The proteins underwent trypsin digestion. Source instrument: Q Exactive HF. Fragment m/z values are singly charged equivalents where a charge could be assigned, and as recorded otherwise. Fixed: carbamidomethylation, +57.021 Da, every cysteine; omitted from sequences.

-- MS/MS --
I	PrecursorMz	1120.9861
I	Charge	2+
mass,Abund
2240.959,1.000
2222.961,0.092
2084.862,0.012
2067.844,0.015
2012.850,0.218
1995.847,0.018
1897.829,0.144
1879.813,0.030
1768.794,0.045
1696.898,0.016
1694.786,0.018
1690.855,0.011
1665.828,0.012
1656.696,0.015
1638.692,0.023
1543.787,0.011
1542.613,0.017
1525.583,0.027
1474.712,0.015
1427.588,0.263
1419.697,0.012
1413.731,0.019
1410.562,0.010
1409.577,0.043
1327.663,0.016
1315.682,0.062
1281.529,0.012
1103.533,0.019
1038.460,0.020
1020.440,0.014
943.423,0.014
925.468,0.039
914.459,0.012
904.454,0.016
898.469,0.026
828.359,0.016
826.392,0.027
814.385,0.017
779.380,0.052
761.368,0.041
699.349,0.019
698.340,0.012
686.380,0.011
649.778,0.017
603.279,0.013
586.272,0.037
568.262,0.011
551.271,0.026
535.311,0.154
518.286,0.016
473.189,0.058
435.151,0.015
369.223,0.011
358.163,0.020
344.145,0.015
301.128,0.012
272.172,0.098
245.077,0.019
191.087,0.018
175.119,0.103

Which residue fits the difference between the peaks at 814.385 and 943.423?
The peaks are 129.038 apart, matching glutamate (E) with residue mass 129.043.

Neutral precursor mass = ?
2239.958 Da. Working: subtract the proton mass 1.00728 from the m/z, then multiply by 2.

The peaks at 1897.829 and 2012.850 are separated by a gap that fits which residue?
The gap comes to 115.021. The residue that fits is aspartate (D), residue mass 115.027.

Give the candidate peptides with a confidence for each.
LDDELLDEMESGDEDGFRR
How sure: 0.99
Runners-up: none

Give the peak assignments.
175.119: y1, 535.311: y4, 779.380: y6, 1038.460: y9, 649.778: y11 2+, 1427.588: y12, 1542.613: y13, 828.359: y14 2+, 1768.794: y15, 1897.829: y16, 2012.850: y17, 344.145: b3, 473.189: b4, 586.272: b5, 814.385: b7, 943.423: b8, 518.286: y4-NH3, 761.368: y6-H2O, 1020.440: y9-H2O, 1281.529: y11-NH3, 1409.577: y12-H2O, 1410.562: y12-NH3, 1525.583: y13-NH3, 1879.813: y16-H2O, 1995.847: y17-NH3, 568.262: b5-H2O, 2240.959: parent, 245.077: int DE, 358.163: int DEL

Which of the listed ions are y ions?
y1, y4, y6, y9, y11, y12, y13, y14, y15, y16 and y17.